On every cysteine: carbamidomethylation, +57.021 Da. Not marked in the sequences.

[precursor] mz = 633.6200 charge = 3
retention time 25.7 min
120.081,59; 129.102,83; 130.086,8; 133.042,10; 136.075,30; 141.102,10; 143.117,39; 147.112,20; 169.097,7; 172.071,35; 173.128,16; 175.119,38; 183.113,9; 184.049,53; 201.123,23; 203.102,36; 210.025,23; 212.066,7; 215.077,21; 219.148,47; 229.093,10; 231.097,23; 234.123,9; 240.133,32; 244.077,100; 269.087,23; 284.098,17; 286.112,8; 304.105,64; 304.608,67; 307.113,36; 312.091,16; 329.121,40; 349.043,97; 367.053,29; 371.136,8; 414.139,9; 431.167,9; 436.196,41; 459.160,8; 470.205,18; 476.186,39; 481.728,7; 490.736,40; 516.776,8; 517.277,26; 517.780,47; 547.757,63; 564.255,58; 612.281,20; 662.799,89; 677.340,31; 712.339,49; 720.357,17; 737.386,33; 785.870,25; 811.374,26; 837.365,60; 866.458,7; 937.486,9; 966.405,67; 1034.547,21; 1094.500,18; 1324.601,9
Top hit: (carb)-GNNFVTEKECLQTCR
Reliability: secure, 99%
PTMs: carbamylation on the N-terminus
Matched intensity: 38%
Bond coverage: 12 of 14
Protein's organism: Homo sapiens
Residues the ladder does not order: G1-N2, T13-C14
Annotation: 175.119 = y1, 436.196 = y3, 564.255 = y4, 677.340 = y5, 837.365 = y6, 966.405 = y7, 1094.500 = y8, 547.757 = y8^2, 612.281 = y9^2, 1324.601 = y10, 662.799 = y10^2, 712.339 = y11^2, 785.870 = y12^2, 215.077 = b2, 329.121 = b3, 476.186 = b4, 312.091 = b3-17, 459.160 = b4-17, 120.081 = imm F, 133.042 = imm C(cam)

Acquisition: Biological source: Homo sapiens. Experimental condition: material: urine; clinical group: healthy; extract: protein fraction (ultrafiltration retentate, digested); fraction: fraction 3-5; method: LC-MS/MS, Q Exactive. Fragmentation mode: HCD.